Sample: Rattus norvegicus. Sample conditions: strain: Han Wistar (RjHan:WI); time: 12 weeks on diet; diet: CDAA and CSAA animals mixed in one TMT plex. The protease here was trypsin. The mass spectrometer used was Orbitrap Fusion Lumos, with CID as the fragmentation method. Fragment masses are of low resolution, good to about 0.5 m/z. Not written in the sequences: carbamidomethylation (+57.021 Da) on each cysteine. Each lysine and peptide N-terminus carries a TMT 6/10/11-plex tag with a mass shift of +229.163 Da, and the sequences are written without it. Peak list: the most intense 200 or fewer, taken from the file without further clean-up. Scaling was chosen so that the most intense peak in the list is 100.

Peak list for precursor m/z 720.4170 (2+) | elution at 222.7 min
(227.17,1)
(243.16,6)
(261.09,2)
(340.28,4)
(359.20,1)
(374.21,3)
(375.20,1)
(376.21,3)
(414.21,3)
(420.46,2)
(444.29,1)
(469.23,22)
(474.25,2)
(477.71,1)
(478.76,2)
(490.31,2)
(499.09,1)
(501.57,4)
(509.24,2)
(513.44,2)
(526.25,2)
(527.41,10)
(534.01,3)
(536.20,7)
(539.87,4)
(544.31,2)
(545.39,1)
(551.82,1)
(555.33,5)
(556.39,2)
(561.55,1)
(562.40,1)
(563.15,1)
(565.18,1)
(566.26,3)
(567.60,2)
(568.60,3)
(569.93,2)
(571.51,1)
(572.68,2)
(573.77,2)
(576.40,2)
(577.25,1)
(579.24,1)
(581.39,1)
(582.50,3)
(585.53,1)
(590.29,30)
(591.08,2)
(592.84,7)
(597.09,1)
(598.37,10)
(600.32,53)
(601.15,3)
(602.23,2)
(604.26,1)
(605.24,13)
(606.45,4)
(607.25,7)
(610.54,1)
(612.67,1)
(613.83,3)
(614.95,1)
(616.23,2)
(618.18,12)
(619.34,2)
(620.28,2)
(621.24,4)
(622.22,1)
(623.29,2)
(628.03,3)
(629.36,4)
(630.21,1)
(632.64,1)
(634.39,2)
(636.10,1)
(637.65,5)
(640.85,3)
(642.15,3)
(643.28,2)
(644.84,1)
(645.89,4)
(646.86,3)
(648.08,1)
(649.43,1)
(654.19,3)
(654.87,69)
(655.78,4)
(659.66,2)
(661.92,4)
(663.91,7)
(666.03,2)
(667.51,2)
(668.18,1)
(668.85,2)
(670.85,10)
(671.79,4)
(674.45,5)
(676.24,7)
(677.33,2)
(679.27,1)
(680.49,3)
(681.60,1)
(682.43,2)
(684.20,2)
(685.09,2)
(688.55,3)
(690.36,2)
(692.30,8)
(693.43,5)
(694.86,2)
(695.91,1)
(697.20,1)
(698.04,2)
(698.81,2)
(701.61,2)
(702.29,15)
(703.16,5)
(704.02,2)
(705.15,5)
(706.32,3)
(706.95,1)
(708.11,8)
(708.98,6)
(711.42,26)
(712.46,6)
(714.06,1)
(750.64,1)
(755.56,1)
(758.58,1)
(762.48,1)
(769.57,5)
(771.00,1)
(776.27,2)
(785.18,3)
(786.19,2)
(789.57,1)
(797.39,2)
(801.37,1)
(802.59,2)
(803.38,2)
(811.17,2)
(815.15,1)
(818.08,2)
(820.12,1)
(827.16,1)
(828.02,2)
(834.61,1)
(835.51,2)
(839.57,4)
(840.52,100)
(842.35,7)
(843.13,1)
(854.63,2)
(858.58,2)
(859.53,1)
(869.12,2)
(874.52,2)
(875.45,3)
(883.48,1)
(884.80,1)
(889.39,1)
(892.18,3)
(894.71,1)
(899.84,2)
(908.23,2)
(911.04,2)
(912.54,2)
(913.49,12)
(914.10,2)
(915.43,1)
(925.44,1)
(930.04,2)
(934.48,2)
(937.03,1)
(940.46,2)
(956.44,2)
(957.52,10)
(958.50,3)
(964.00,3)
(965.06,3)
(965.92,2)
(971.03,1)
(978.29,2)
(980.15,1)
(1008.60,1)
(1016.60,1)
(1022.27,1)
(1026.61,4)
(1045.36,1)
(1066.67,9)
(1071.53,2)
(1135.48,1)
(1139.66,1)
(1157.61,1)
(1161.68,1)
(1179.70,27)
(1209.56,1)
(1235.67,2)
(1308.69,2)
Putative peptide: ALIAGGGAPEIEL (very strong, 99%)
Modified residues: only the fixed ones
Calculated mass: 1438.8234 Da
Precursor mass error: -2.8 ppm
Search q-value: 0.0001
From protein: T-complex protein 1 subunit delta (Cct4, Q7TPB1)
Species: Rattus norvegicus
Neutral mass: 1438.819 Da
Order taken from the database: A1-L2, P9-E10
Explained peaks: y2-H2O at 243.16; y2 at 261.09; y3 at 374.21; b2 at 414.21; b3 at 527.41; b4 at 598.37; y5 at 600.32; y5 M+1 at 601.15; parent-H2O²⁺ at 711.42; b7 at 769.57; b8 at 840.52; y9 at 842.35; y10 at 913.49; y11 at 1026.61; b10 at 1066.67; b11 at 1179.70; b12 at 1308.69